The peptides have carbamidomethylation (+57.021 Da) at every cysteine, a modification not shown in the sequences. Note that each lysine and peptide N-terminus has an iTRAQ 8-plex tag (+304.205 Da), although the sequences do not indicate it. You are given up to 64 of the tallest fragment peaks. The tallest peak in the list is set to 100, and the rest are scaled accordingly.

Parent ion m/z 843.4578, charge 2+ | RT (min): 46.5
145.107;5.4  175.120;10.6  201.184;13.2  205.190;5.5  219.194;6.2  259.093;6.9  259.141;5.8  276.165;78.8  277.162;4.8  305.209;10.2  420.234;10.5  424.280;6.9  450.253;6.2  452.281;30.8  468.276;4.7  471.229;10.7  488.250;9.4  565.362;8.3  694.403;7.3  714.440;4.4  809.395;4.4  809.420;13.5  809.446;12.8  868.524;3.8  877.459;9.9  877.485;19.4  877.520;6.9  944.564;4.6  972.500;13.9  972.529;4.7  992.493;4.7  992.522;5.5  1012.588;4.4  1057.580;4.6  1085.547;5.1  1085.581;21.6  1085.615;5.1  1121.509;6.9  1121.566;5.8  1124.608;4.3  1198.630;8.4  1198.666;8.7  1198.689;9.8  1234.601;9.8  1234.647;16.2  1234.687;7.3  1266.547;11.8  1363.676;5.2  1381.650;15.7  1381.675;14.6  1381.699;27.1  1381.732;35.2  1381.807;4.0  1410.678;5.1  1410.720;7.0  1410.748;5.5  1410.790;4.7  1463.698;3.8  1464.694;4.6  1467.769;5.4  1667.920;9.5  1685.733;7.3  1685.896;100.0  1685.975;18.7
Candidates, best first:
* FIEDYLLPDTR 0.99
Modifications: only the fixed ones; Chemical formula: C71[13C]7H120N17[15N]O23; Mass error: +1.9 ppm; Matched intensity: 37%; Source protein: 2'-5' oligoadenylate synthase (OAS1, A0ABI7XVL7); Location: 17-27; Neutral mass: 1684.901 Da
Fragment matches:
y2	276.165
b1	452.281
b6	1085.581
y7	877.485
y10	1234.647
b5	972.500
b4	809.446
y4-NH3	471.229
y1	175.120
y4	488.250
b7	1198.666
b2	565.362
b3	694.403
a1	424.280
y2-NH3	259.141
y9	1121.566
b9	1410.748
y8	992.493

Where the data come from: The sample originates from Felis catus. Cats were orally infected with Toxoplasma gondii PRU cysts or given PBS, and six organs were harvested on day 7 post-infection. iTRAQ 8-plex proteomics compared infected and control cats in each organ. The sample: time: 7 days post-infection. Enzymatic digestion was performed using trypsin. The spectra were recorded on TripleTOF 5600.